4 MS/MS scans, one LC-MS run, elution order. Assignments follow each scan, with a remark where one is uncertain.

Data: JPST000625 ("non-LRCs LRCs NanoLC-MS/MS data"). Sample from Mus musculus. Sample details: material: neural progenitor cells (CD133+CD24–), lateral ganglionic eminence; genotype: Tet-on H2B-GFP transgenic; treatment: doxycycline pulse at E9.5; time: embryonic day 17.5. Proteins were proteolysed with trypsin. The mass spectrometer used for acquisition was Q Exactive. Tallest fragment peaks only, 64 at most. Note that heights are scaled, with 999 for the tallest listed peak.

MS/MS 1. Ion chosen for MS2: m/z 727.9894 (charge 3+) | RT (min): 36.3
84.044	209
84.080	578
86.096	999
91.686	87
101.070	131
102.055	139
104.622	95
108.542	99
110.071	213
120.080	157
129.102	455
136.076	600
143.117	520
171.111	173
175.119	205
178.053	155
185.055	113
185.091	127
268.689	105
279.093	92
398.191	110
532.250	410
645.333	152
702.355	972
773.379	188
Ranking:
#1 AVYDEQGTVDEDSAGLNQDR: very likely, 90%
Ions assigned:
mz,ion
84.044,Imm-E-H2O
86.096,Imm-L/I
101.070,Imm-Q
102.055,Imm-E
136.076,Imm-Y
143.117,a2
171.111,b2
175.119,y1
532.250,y4
645.333,y5
702.355,y6

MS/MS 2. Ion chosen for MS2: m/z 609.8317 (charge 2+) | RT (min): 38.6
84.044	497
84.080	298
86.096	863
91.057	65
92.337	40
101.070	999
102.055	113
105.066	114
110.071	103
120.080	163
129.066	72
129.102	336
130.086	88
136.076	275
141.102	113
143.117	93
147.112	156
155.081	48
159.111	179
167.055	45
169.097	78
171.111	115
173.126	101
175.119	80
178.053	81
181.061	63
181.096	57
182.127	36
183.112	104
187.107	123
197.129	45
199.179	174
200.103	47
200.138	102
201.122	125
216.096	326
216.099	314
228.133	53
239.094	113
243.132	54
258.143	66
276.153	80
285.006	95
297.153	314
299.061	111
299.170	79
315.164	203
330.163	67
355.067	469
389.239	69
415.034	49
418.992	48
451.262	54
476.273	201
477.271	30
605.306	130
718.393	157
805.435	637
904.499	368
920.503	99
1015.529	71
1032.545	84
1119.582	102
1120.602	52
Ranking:
#1 VSQVSLESLEK: near certain, 99%
Ions assigned:
mz,ion
84.044,Imm-E-H2O
84.080,Imm-K-NH3
86.096,Imm-L/I
101.070,Imm-Q
102.055,Imm-E
129.102,y1-H2O
130.086,y1-NH3
147.112,y1
159.111,a2
169.097,b2-H2O
187.107,b2
258.143,y2-H2O
276.153,y2
297.153,b3-H2O
315.164,b3
330.163,int. SLE
389.239,y3
476.273,y4
605.306,y5
718.393,y6
805.435,y7
904.499,y8
1015.529,y9-NH3
1032.545,y9
1119.582,y10

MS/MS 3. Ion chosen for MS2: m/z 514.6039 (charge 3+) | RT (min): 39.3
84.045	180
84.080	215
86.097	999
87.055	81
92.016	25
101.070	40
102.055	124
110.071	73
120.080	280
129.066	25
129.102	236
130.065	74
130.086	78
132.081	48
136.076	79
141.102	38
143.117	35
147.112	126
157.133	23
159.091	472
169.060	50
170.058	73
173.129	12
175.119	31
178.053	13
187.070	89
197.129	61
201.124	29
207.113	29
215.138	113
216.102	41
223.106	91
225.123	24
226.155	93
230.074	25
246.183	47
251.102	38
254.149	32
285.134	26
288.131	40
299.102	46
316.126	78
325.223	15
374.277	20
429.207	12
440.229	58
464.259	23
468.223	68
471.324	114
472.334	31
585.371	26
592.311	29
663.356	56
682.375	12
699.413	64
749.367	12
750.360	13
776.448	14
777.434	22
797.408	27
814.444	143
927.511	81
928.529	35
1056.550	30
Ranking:
#1 TIGSFASTLPTYQR: very likely, 90%
Ions assigned:
mz,ion
84.045,Imm-Q-NH3
86.097,Imm-L/I
101.070,Imm-Q
120.080,Imm-F
136.076,Imm-Y
175.119,y1
197.129,b2-H2O
215.138,b2
254.149,b3-H2O
592.311,y10^2+
777.434,y6

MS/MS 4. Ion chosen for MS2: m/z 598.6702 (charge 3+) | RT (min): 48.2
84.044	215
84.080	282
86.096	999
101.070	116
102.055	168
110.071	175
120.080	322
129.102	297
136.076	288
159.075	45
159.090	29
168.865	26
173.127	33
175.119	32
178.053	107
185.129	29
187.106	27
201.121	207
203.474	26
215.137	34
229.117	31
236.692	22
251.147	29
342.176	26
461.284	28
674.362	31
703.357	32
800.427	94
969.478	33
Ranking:
#1 TVSLRDGAVKHLVGGER: toss-up, 50%
#2 something else: toss-up, 50%
Ions assigned:
mz,ion
84.044,Imm-E-H2O
84.080,Imm-K-NH3
86.096,Imm-L/I
102.055,Imm-E
110.071,Imm-H
173.127,a2
175.119,y1
187.106,int. VS
201.121,b2
800.427,b8